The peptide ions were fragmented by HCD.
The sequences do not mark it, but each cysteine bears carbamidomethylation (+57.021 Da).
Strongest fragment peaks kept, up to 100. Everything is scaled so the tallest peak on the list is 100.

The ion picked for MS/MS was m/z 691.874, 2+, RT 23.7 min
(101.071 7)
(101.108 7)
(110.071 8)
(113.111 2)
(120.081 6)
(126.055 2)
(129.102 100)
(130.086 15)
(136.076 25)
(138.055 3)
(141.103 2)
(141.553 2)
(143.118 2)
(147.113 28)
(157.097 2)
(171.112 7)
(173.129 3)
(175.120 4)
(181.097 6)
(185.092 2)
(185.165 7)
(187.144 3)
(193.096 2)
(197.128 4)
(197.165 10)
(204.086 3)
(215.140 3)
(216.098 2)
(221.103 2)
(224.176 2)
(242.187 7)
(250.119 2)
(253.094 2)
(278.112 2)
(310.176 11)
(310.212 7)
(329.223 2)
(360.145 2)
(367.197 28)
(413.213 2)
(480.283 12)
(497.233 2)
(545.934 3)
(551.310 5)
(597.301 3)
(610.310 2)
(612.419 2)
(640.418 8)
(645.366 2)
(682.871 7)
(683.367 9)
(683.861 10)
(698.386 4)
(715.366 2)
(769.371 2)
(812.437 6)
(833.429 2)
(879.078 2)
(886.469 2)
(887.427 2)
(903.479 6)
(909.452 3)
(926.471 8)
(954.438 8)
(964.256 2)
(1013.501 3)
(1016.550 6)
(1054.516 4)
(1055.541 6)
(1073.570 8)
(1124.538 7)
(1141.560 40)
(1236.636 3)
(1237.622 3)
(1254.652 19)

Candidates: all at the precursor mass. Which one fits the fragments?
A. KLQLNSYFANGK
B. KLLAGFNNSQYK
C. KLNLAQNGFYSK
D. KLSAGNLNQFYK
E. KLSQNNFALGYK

E, KLSQNNFALGYK.

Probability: 99%
Identified fragments:
* 129.102 = y1-18
* 1141.560 = y10
* 147.113 = y1
* 367.197 = y3
* 136.076 = immonium Y
* 1254.652 = y11
* 130.086 = y1-17
* 480.283 = y4
* 310.176 = y2
* 683.367 = parent-17^2+
* 926.471 = y8
* 1073.570 = b10
* 242.187 = b2
* 101.108 = a1
* 171.112 = int LG
* 1124.538 = y10-17
* 682.871 = parent-18^2+
* 101.071 = immonium Q
* 120.081 = immonium F
* 903.479 = b8
* 812.437 = y7
* 1016.550 = b9
* 551.310 = y5
* 698.386 = y6
* 1054.516 = y9
* 1236.636 = b11
* 909.452 = y8-17
* 1237.622 = y11-17
* 216.098 = int SQ
* 143.118 = int LG-28
* 610.310 = b11-17^2+
* 329.223 = b3
* 224.176 = b2-18